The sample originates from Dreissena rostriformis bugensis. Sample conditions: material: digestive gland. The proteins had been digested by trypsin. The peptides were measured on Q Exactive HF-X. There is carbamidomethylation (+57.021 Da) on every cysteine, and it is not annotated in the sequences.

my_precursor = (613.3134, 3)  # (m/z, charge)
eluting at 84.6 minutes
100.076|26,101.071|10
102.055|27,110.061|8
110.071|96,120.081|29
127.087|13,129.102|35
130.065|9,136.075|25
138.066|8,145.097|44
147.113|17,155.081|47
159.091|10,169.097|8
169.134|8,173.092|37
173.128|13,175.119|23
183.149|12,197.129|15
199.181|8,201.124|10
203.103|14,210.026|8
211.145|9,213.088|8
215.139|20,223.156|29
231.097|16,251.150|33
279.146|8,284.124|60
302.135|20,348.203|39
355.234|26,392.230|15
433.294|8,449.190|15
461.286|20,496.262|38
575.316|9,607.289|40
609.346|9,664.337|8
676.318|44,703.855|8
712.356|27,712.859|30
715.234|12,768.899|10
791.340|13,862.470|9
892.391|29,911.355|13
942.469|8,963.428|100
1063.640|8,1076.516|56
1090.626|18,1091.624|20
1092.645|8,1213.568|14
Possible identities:
1) ATEIPLHIATDNLNCR (99%)
Elemental formula: C77H128N24O26S; Monoisotopic mass: 1836.9152 Da; Precursor error: +1.7 ppm; Intensity explained: 64%; Backbone bonds with an ion: 11 of 15; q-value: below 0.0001; Protein match: Tektin (DPMN_025236, A0A9D4LQG0); Residues: 148-163; Residues whose order the peaks leave open: A1-T2, P5-L6, N12-L13, N14-C15
Annotated peaks: 175.119: y1 +R | 449.190: y3 +NC | 676.318: y5 +NL | 791.340: y6 +D | 892.391: y7 +T | 963.428: y8 +A | 1076.516: y9 +I | 1213.568: y10 +H | 607.289: y10^2 | 712.356: y12^2 +PL | 768.899: y13^2 +I | 173.092: b2 +AT | 302.135: b3 +E | 155.081: b2-H2O | 284.124: b3-H2O | 145.097: a2 | 183.149: IP-CO internal | 203.103: TE-CO internal | 211.145: IP internal | 213.088: TE-H2O internal | 223.156: LH-CO internal | 231.097: TE internal | 251.150: LH internal | 348.203: PLH internal | 461.286: IPLH internal | 102.055: E immonium | 110.071: H immonium | 712.859: y12^2+i